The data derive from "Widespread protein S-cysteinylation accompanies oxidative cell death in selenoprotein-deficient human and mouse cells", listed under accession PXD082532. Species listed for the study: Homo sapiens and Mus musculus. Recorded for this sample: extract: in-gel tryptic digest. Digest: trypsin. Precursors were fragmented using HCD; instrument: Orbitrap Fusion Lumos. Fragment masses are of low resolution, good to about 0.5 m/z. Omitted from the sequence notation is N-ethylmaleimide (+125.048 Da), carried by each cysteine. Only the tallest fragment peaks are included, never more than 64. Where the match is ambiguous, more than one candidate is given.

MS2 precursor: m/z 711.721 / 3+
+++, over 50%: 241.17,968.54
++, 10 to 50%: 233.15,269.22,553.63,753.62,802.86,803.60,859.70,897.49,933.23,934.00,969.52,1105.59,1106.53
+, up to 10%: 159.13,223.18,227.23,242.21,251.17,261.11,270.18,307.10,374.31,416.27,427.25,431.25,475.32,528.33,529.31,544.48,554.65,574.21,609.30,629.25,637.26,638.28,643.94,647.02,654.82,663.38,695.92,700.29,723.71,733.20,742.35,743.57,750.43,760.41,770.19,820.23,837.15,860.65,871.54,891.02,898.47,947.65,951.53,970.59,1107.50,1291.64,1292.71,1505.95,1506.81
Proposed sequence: (ac)-LIFIVDVWHPELTPQQR
P(correct): 80%
Observed mass: 2132.141 Da
Interpreted peaks: 159.13 = immonium W, 241.17 = a2, 251.17 = b2-H2O, 269.22 = b2, 416.27 = b3, 431.25 = y3, 528.33 = y4, 553.63 = y9²⁺, 629.25 = y5, 695.92 = y11²⁺, 742.35 = y6, 753.62 = y12²⁺, 802.86 = y13²⁺, 803.60 = b13²⁺, 859.70 = y14²⁺, 871.54 = y7, 933.23 = y15²⁺, 951.53 = y8-NH3, 968.54 = y8, 969.52 = y8 M+1, 1105.59 = y9, 1106.53 = y9 M+1, 1291.64 = y10, 1292.71 = y10 M+1